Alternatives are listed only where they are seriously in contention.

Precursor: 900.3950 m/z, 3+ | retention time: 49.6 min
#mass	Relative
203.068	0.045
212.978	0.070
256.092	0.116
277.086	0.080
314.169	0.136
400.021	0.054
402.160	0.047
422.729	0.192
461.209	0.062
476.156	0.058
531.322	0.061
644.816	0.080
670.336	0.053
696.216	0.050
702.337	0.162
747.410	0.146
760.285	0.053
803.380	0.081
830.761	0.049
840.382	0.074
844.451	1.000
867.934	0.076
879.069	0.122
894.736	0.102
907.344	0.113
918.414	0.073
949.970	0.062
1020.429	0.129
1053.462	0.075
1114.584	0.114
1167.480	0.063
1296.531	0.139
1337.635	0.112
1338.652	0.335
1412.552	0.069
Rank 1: DSAQKDDM(ox)IFEDC(pam)GNVPSELKDR - 90%
Modifications: oxidation on M8 and propionamide on C13
Elemental formula: C110H175N31O44S2
Precursor error: -8.1 ppm
Matched intensity: 65%
Cleavages seen: 11 of 22
Protein: Sodium/potassium-transporting ATPase subunit beta (ATP1B1, G3MWR4)
Organism: Bos taurus
Neutral mass: 2698.163 Da
Annotated peaks:
ion	m/z
y4	531.322
y6 +SE	747.410
y7 +P	844.451
y7^2	422.729
y10 +GNV	1114.584
y11^2 +C(pam)	644.816
y12^2 +D	702.337
y14^2 +FE	840.382
b2 +DS	203.068
b4 +AQ	402.160
b8	907.344
b9 +I	1020.429
b10 +F	1167.480
b11 +E	1296.531
b3-H2O	256.092
prec-CH4SO^3	879.069
prec-NH3^3	894.736
int(PSELKD)	670.336

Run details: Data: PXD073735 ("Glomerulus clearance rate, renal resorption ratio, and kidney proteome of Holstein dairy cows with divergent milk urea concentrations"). Organism(s): Bos taurus. The sample: strain: German Holstein; material: kidney cortex and medulla; medium: total mixed ration, 15% crude protein. Digested with trypsin. The experiment used Q Exactive HF as its mass spectrometer.